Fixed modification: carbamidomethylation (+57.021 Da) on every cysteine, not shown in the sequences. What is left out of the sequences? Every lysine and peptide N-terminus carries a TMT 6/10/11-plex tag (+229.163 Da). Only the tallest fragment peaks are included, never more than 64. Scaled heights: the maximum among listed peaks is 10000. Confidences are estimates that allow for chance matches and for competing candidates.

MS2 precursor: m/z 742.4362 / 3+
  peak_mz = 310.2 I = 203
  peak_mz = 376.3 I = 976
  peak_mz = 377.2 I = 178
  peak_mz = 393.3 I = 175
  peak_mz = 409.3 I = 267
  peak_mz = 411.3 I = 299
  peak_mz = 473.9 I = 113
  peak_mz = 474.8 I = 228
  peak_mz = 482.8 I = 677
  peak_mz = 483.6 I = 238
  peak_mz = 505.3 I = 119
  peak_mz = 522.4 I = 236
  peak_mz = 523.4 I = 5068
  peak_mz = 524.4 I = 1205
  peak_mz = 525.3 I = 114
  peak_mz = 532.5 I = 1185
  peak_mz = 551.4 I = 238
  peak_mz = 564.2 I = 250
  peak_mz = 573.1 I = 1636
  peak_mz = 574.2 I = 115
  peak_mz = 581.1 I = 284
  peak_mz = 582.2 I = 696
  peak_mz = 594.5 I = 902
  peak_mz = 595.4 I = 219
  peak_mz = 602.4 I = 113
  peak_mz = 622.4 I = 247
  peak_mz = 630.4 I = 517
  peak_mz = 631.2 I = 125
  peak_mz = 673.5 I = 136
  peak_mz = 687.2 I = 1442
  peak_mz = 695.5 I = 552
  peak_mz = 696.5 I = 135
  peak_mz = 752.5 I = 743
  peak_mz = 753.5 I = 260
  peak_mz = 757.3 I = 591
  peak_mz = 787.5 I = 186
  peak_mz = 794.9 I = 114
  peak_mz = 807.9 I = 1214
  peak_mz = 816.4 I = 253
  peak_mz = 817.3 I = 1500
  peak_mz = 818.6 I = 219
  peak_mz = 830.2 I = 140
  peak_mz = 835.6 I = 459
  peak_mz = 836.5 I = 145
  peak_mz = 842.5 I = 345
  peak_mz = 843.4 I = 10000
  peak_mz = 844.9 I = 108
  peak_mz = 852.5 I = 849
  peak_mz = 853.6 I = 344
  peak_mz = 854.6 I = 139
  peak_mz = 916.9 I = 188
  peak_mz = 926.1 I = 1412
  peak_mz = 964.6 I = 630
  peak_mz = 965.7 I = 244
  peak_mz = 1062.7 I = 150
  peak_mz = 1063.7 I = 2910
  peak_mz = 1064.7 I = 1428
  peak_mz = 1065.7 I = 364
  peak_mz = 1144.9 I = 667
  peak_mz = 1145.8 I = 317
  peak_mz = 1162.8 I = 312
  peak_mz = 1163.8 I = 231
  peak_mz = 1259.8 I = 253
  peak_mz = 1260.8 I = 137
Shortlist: {"TGTLSGAFVPVLTGTAFK": 0.99}
Modifications: only the fixed ones | Molecular formula: C98[13C]8H171N21[15N]2O28 | Theoretical neutral mass: 2224.2873 Da | Explained intensity: 76% | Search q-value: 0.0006 | Organism: Pelagomonas calceolata | Measured neutral mass: 2224.287 Da
Fragment annotation: {"y1": 376.3, "y2": 523.4, "y3": 594.5, "y4": 695.5, "y5": 752.5, "y9": 1162.8, "y9++": 582.2, "b4": 602.4, "b8": 964.6, "b9": 1063.7, "b9++": 532.5, "b10++": 581.1, "b11": 1259.8, "b11++": 630.4, "b12++": 687.2, "b16++": 852.5, "y6-H2O": 835.6, "y9-H2O++": 573.1, "b16-H2O++": 843.4, "b15-H2O++ or b15-NH3++": 807.9, "y1 13C": 377.2, "y2 13C": 524.4, "y3 13C": 595.4, "y4 13C": 696.5, "y5 13C": 753.5, "y6-H2O 13C": 836.5, "b8 13C": 965.7, "b9 13C": 1064.7, "y9 13C": 1163.8, "b11 13C": 1260.8}

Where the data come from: The sample material stems from Pelagomonas calceolata. Sample details: strain: CCMP1756; material: cells; medium: Aquil synthetic seawater; mixed conditions: iron replete, deplete and resupply at high and low light, day and night, plus pooled reference; fraction: 4. The digesting enzyme was trypsin. Data were collected with CID fragmentation on LTQ Orbitrap Velos. Expect fragment mass errors of up to 0.5 m/z.